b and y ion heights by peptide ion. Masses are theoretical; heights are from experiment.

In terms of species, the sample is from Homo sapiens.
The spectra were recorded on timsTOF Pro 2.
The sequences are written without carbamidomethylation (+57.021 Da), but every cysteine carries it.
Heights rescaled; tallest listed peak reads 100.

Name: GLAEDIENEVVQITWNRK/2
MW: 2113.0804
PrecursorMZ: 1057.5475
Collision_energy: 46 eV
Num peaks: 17
303.214 91 y(2)
417.257 41 y(3)
486.219 77 b(5)
599.304 76 b(6)
603.336 68 y(4)
704.384 18 y(5)
817.468 63 y(6)
842.389 49 b(8)
945.526 57 y(7)
971.432 43 b(9)
1044.595 56 y(8)
1070.500 67 b(10)
1143.663 9 y(9)
1169.568 61 b(11)
1297.627 68 b(12)
1386.749 60 y(11)
1515.791 100 y(12)

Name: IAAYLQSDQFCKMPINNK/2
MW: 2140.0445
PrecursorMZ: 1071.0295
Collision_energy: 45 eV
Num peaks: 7
419.229 70 b(4)
532.313 79 b(5)
585.336 57 y(5)
716.376 79 y(6)
1137.557 43 b(10)
1556.724 74 b(13)
1609.746 100 y(13)

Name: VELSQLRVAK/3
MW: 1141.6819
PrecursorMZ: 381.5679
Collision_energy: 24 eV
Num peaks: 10
401.251 67 y(7)^2+
429.234 50 b(4)
457.793 65 y(8)^2+
473.319 36 y(4)
522.314 60 y(9)^2+
586.404 13 y(5)
714.462 100 y(6)
801.494 93 y(7)
826.478 32 b(7)
914.578 22 y(8)

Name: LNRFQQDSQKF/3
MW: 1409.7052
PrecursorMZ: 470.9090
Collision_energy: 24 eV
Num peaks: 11
294.181 33 y(2)
384.235 71 b(3)
509.272 73 y(4)
531.304 47 b(4)
592.296 75 y(9)^2+
624.299 45 y(5)
649.318 100 y(10)^2+
659.362 71 b(5)
752.357 61 y(6)
880.416 81 y(7)
902.448 38 b(7)

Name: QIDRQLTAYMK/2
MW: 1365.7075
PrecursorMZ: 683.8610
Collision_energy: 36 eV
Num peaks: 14
278.153 43 y(2)
441.217 78 y(3)
512.254 100 y(4)
513.278 52 b(4)
613.301 62 y(5)
641.337 87 b(5)
726.385 74 y(6)
754.421 84 b(6)
855.468 66 b(7)
926.505 33 b(8)
1010.545 44 y(8)
1089.569 97 b(9)
1125.572 34 y(9)
1220.609 48 b(10)

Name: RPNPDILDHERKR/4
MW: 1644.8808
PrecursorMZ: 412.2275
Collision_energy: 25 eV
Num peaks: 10
294.682 62 y(4)^2+
303.214 55 y(2)
363.212 58 y(5)^2+
420.725 100 y(6)^2+
465.257 75 b(4)
477.267 82 y(7)^2+
693.368 44 b(6)
806.452 12 b(7)
840.443 29 y(6)
921.479 18 b(8)

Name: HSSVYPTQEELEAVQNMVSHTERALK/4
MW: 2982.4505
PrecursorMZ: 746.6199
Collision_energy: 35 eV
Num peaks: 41
225.098 24 b(2)
312.130 18 b(3)
336.161 22 b(6)^2+
386.685 41 b(7)^2+
411.199 82 b(4)
427.746 17 y(7)^2+
450.714 20 b(8)^2+
487.335 15 y(4)
515.235 53 b(9)^2+
520.796 24 y(9)^2+
574.262 51 b(5)
579.757 23 b(10)^2+
586.316 2 y(10)^2+
616.378 9 y(5)
636.299 19 b(11)^2+
643.338 8 y(11)^2+
671.315 6 b(6)
700.820 33 b(12)^2+
707.367 22 y(12)^2+
717.425 20 y(6)
736.339 7 b(13)^2+
756.901 40 y(13)^2+
772.362 36 b(7)
792.420 33 y(14)^2+
854.484 24 y(7)
856.941 100 y(15)^2+
900.421 32 b(8)
913.483 57 y(16)^2+
941.516 23 y(8)
978.004 23 y(17)^2+
1029.464 17 b(9)
1040.585 11 y(9)
1042.526 25 y(18)^2+
1106.555 51 y(19)^2+
1157.079 21 y(20)^2+
1158.506 24 b(10)
1171.625 10 y(10)
1205.605 16 y(21)^2+
1271.590 17 b(11)
1285.668 9 y(11)
1471.670 15 b(13)

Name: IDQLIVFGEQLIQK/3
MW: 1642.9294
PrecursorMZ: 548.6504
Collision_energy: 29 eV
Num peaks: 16
229.118 72 b(2)
357.177 66 b(3)
388.255 57 y(3)
470.261 68 b(4)
481.769 84 y(8)^2+
501.340 56 y(4)
583.345 59 b(5)
629.398 43 y(5)
682.413 69 b(6)
758.441 56 y(6)
815.462 58 y(7)
829.482 63 b(7)
962.531 100 y(8)
1061.599 33 y(9)
1174.683 37 y(10)
1287.767 38 y(11)